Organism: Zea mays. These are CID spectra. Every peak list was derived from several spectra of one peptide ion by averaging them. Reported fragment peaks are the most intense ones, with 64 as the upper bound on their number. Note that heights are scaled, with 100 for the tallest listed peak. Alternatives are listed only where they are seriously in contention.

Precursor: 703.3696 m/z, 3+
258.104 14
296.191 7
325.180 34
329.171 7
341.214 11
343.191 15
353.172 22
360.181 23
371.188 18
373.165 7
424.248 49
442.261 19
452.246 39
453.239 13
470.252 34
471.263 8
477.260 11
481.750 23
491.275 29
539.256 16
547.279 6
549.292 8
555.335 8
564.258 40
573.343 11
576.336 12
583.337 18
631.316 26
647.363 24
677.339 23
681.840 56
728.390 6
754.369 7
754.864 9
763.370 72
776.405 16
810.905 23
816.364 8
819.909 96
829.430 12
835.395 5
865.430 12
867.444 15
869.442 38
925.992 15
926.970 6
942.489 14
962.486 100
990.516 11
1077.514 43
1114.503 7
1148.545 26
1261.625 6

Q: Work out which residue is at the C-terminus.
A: That is lysine (K).

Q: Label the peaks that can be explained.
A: {"576.34": "y5", "647.36": "y6", "865.43": "y8", "962.49": "y9", "481.75": "y9++", "1077.51": "y10", "539.26": "y10++", "1148.55": "y11", "1261.63": "y12", "631.32": "y12++", "681.84": "y13++", "763.37": "y14++", "819.91": "y15++", "869.44": "y16++", "925.99": "y17++", "258.10": "b3", "371.19": "b4", "470.25": "b5", "583.34": "b6", "754.37": "y14-H2O++", "754.86": "y14-NH3++", "810.91": "y15-H2O++", "353.17": "b4-H2O", "452.25": "b5-H2O", "728.39": "b7-H2O", "829.43": "b8-H2O", "343.19": "a4", "442.26": "a5", "555.34": "a6", "341.21": "int. GALV", "373.17": "int. AEAT", "477.26": "int. VLYT", "491.28": "int. LYTL", "471.26": "b5 13C"}

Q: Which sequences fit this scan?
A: EGALVLYTLADPSMAEATKK
Match probability: 99%
Also possible: none close